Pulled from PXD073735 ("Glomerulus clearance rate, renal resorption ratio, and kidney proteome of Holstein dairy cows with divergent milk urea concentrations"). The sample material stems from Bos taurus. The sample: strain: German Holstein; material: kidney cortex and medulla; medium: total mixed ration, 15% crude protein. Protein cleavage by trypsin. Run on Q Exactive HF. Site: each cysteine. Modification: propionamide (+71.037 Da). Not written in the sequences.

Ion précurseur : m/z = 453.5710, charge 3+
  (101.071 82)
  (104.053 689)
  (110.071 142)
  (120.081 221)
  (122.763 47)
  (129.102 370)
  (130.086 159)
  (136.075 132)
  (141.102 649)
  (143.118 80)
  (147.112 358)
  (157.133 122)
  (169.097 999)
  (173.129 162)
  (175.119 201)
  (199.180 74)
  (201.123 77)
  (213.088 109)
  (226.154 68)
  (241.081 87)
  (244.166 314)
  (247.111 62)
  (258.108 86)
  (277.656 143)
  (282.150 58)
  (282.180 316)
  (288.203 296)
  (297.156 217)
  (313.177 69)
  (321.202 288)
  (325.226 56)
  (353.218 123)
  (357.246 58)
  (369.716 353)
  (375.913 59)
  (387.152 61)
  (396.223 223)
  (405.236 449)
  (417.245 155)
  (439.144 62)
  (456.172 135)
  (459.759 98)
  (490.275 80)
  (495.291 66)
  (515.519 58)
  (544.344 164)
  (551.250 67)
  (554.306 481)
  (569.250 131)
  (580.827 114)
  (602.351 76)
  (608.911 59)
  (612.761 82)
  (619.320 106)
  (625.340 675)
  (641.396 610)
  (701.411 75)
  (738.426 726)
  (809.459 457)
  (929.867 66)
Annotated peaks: 101.071 a1 | 104.053 imm M | 129.102 y1-H2O | 130.086 y1-NH3 | 147.112 y1 | 173.129 y3 2+ | 241.081 b2-NH3 | 258.108 b2 | 297.156 int. PAQ | 321.202 y6 2+ | 387.152 b3 | 396.223 int. PAQV | 456.172 b4-H2O | 495.291 int. PAQVV | 544.344 y5 | 569.250 b5-H2O | 641.396 y6
Assignment: QEESLMPAQVVK (99%)
Elemental formula: C58H99N15O20S
Protein's organism: Bos taurus
Measured neutral mass: 1357.691 Da
Order not shown by the fragments: Q1-E2, S4-M6, A8-Q9